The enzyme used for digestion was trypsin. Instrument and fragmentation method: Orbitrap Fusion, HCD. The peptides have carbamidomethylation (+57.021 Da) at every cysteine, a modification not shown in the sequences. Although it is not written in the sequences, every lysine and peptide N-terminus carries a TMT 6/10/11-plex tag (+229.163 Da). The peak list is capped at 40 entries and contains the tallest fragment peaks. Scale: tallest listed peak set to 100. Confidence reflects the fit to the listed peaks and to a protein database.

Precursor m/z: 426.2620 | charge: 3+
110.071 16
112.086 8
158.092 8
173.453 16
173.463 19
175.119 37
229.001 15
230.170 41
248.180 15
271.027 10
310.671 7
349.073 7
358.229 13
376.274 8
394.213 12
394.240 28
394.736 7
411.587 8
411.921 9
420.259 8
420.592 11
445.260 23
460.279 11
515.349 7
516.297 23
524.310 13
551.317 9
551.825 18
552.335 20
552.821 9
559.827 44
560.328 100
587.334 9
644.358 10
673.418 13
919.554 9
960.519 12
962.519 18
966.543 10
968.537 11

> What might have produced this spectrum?
QSAAGTKR (confidence 99%)

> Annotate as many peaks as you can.
112.09 → imm. R-NH3
158.09 → y1-NH3
175.12 → y1
230.17 → whole tag
358.23 → b1
420.26 → precursor-H2O+++
420.59 → precursor-NH3+++
445.26 → b2
460.28 → y7++
515.35 → y2-NH3
516.30 → b3
587.33 → b4
644.36 → b5
673.42 → y4-NH3
919.55 → y7

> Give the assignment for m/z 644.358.
The peak at m/z 644.358 belongs to b5, i.e. the first 5 residues (QSAAG), charge 1+.